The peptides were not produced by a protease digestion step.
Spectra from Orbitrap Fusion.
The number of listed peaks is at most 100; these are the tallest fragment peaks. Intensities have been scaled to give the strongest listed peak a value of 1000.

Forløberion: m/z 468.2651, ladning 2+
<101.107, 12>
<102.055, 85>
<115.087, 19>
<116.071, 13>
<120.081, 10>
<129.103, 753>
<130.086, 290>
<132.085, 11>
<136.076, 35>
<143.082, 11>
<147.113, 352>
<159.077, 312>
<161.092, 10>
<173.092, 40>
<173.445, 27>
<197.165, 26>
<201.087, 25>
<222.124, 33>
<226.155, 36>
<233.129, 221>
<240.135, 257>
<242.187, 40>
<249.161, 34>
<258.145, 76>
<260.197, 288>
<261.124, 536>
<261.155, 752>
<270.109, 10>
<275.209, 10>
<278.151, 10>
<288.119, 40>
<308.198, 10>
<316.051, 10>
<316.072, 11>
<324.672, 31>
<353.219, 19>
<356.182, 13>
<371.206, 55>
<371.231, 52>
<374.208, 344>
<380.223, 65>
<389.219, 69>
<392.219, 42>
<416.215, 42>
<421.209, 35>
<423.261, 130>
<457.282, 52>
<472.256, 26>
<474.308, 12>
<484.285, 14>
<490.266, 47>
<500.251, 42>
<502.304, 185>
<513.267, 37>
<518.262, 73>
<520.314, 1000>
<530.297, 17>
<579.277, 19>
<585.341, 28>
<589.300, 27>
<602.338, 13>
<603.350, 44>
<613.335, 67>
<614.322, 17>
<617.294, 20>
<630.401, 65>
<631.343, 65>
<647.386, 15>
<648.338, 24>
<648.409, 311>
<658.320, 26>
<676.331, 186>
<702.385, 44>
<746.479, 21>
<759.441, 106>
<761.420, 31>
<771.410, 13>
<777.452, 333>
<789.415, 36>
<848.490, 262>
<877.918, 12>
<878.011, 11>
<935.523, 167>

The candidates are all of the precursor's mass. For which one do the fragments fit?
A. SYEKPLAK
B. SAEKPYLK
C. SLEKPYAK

(B)
b and y ions with a match: 3 for A, 13 for B and 3 for C.

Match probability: 99%
Labelled peaks: 147.113 (y1); 260.197 (y2); 423.261 (y3); 520.314 (y4); 648.409 (y5); 777.452 (y6); 848.490 (y7); 159.077 (b2); 288.119 (b3); 416.215 (b4); 513.267 (b5); 676.331 (b6); 789.415 (b7); 129.103 (y1-H2O); 130.086 (y1-NH3); 242.187 (y2-H2O); 502.304 (y4-H2O); 759.441 (y6-H2O); 380.223 (y6-H2O(2+)); 270.109 (b3-H2O); 658.320 (b6-H2O); 771.410 (b7-H2O); 648.338 (a6); 761.420 (a7); 935.523 (precursor); 173.092 (int. AE-CO); 201.087 (int. AE); 226.155 (int. KP); 233.129 (int. PY-CO); 240.135 (int. EK-H2O); 258.145 (int. EK); 261.124 (int. PY); 374.208 (int. PYL); 389.219 (int. KPY); 518.262 (int. EKPY); 101.107 (K immonium); 102.055 (E immonium); 136.076 (Y immonium)